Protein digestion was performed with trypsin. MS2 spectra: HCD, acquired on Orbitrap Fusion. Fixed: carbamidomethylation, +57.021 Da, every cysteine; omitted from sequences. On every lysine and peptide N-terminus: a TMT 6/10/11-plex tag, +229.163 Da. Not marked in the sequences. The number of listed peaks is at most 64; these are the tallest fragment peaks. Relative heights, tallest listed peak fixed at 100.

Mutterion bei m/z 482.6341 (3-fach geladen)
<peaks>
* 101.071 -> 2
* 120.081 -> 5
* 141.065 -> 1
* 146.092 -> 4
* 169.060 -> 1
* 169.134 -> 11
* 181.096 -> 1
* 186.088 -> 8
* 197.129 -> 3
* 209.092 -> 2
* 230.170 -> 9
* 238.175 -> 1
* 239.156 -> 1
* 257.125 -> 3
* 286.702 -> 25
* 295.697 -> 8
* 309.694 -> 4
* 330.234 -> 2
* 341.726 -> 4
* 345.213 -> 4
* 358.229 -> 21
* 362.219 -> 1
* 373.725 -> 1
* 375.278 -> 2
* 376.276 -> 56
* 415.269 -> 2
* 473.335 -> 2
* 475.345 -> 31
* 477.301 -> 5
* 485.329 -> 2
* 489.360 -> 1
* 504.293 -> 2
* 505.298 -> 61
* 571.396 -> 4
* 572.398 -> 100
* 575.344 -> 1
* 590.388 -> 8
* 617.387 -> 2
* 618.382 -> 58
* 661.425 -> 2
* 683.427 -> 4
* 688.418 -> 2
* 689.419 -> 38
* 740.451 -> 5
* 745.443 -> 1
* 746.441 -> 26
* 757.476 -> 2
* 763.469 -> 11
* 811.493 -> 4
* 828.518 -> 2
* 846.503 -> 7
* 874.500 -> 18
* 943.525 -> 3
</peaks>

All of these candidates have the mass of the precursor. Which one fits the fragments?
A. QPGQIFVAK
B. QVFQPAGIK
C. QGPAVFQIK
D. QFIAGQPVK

D
b and y ion matches: 2 for A, 3 for B, 3 for C and 13 for D.

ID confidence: confident
Peak labels:
ion	m/z
y3	572.398
b2	505.298
b3	618.382
y1	376.276
b4	689.419
y2	475.345
b5	746.441
y3++	286.702
b1	358.229
b6	874.500
internal PV-CO	169.134
intact tag	230.170
a3	590.388
internal GQ	186.088
a6	846.503
a2	477.301
F immonium	120.081
y5-NH3	740.451
y4-NH3	683.427
y6-NH3	811.493
internal AGQ	257.125
internal PV	197.129
a4	661.425
a1	330.234
y5	757.476
Q immonium	101.071
y6	828.518
y2++	238.175